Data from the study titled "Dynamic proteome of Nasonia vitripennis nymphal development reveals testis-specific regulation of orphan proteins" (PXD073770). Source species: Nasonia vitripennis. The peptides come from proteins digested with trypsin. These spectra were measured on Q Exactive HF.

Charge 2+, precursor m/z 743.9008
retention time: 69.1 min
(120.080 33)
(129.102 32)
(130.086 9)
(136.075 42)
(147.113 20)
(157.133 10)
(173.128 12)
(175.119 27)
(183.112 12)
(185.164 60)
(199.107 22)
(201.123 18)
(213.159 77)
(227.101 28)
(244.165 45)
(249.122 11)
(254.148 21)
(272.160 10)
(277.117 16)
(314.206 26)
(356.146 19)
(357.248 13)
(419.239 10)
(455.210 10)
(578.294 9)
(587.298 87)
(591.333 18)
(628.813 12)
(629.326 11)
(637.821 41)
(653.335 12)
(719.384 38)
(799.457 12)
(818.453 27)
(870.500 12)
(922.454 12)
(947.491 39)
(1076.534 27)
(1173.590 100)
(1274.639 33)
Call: IVTPEEVQTAMLR
Posterior probability: 99%
PTMs: none
Chemical formula: C64H111N17O21S
Theoretical neutral mass: 1485.7861 Da
Precursor error: +0.6 ppm
Bonds covered: 8 of 12
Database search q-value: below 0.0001
Protein match: Protein tilB homolog (100118264, A0A7M7LJ51)
Residues: 124-136
Taxon: Nasonia vitripennis
Identified fragments: 173.128: internal-VT-CO | 175.119: y1 | 183.112: internal-VT-H2O | 185.164: a2 | 199.107: internal-TP | 201.123: internal-VT | 213.159: b2 | 227.101: internal-PE | 314.206: b3 | 356.146: internal-PEE | 419.239: y3 | 455.210: internal-PEEV | 578.294: y10-H2O²⁺ | 587.298: y10²⁺ | 628.813: y11-H2O²⁺ | 637.821: y11²⁺ | 719.384: y6 | 818.453: y7 | 947.491: y8 | 1076.534: y9 | 1173.590: y10 | 1274.639: y11